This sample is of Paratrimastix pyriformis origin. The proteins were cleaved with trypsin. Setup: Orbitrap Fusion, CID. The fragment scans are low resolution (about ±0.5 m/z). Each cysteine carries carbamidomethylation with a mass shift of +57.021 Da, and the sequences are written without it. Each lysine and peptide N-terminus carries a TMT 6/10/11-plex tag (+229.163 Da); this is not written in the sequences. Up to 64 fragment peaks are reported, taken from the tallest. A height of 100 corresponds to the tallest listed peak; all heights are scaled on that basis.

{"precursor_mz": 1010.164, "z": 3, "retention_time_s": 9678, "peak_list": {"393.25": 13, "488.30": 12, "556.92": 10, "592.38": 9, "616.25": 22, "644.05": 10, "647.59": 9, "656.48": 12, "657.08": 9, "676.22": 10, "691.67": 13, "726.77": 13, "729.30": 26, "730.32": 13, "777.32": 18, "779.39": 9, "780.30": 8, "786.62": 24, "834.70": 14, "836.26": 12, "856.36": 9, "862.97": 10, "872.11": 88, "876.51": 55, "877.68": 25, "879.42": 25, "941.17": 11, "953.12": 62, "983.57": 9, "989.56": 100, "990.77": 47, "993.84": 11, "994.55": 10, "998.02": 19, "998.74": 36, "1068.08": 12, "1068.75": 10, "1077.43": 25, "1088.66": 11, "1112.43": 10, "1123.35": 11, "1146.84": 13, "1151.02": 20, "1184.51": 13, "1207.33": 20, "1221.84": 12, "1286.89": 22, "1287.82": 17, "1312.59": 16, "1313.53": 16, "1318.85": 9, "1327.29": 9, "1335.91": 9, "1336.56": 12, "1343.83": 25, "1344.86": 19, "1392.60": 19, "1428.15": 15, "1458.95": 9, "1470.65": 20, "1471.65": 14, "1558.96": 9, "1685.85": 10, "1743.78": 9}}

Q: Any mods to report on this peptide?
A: Yes. On the peptide: oxidation on M6.

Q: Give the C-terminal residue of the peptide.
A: Arginine, i.e. R.

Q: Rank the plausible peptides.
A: {"YPWCEM[Oxidation]AESATNGPTVLFLQELAR": "almost certain, 99%"}

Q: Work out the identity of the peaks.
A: 488.30 (y4+), 616.25 (y5+), 876.51 (y7+), 989.56 (y8+), 1088.66 (y9+), 1286.89 (y11+), 644.05 (y11++), 1343.83 (y12+), 1558.96 (y14+), 1318.85 (y23++), 393.25 (b1+), 1112.43 (b6+), 1312.59 (b8+), 1470.65 (b10+), 1685.85 (b12+), 872.11 (b13++), 1151.02 (b18++), 1207.33 (b19++), 1335.91 (b21++), 862.97 (b13-H2O++), 1068.08 (b17-H2O++), 729.30 (y6+ or y13++), 877.68 (y7+ isotope), 1287.82 (y11+ isotope), 1313.53 (b8+ isotope), 1344.86 (y12+ isotope), 1471.65 (b10+ isotope)